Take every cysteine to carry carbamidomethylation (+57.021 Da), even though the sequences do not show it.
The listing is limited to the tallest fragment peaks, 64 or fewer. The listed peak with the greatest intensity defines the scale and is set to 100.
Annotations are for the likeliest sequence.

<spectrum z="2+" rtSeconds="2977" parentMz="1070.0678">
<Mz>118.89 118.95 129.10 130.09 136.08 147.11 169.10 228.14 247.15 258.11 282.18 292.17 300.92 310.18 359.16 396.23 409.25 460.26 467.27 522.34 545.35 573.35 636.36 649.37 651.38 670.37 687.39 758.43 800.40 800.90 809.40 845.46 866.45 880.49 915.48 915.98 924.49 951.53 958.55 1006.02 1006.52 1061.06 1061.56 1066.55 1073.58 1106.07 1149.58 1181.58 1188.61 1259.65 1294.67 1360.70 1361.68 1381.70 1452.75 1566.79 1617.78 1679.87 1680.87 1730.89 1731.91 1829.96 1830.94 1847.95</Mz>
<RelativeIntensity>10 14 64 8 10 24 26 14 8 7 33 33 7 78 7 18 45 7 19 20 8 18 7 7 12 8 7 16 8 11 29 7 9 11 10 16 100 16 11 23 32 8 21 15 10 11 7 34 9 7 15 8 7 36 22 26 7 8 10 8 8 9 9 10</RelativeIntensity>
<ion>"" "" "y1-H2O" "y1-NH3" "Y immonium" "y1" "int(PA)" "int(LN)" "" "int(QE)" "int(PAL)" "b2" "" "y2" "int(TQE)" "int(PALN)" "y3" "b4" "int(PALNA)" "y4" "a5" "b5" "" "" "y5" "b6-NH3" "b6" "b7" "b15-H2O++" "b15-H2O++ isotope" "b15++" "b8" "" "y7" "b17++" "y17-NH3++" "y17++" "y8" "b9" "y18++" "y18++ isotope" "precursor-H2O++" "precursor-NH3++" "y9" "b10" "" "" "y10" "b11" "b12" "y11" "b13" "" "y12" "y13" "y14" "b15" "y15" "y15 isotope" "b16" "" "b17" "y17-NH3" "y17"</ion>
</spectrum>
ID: KYPALNASIDDATQEIVYK
How sure: 0.99
Calculated mass: 2138.0895 Da | Precursor mass error: +14.7 ppm | Explained intensity: 92% | Bonds covered: 17 of 18 | Order taken from the database: P3-A4

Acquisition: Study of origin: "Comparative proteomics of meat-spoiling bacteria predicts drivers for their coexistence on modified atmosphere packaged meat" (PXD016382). Recorded for this sample: material: bacterial cells; medium: meat simulation medium; time: exponential growth phase. Cleaved with trypsin. Instrument: Q Exactive HF-X (fragmentation by HCD).